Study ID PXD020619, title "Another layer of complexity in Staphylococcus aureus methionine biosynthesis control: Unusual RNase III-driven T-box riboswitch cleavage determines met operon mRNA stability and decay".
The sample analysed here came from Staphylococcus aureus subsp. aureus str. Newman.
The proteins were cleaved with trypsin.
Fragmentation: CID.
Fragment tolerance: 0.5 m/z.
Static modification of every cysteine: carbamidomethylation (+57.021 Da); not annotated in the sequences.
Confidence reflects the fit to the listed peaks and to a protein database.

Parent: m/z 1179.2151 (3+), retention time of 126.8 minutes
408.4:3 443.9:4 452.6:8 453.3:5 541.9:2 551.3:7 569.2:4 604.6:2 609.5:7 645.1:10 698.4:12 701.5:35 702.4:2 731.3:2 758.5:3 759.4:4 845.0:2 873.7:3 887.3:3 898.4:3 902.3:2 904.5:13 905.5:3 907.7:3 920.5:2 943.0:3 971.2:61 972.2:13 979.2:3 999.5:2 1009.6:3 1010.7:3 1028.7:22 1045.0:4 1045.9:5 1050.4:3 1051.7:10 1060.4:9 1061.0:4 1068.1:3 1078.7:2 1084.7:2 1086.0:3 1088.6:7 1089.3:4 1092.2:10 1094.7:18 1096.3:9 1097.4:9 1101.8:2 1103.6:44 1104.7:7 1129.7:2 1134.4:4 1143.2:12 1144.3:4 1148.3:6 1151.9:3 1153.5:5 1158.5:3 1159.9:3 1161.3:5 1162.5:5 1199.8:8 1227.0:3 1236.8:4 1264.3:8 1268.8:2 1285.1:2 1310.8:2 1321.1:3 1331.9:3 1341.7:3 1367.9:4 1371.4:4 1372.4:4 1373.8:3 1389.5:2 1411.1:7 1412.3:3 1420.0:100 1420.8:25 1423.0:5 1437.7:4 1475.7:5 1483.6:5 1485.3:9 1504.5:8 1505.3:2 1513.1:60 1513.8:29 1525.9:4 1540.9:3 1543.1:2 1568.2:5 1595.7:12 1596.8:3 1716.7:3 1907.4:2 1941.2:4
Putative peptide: (+26)-LDEKGEPTLELNDDGGYFDLAPTDLGENCRR
P(correct): 80%
Also possible: another sequence or form (confidence 20%)
Measured neutral mass: 3534.623 Da
Explained peaks:
1420.0 → y25++
971.2 → y17++
1513.1 → y27++
1103.6 → y9-NH3+
701.5 → y12++
1028.7 → y18++
1094.7 → y29+++
904.5 → y7+
1143.2 → y20++
698.4 → b6+
1595.7 → b14+
645.1 → y11++
1051.7 → y28+++
452.6 → y7++
1264.3 → y22++
1199.8 → y21++ or b22-H2O++
551.3 → b5-H2O+
1104.7 → y9-NH3+ 13C
569.2 → b5+
1371.4 → y24++
1596.8 → b14+ 13C
1086.0 → y19++
1068.1 → b19++
905.5 → y7+ 13C
1010.7 → b18++
1009.6 → b9+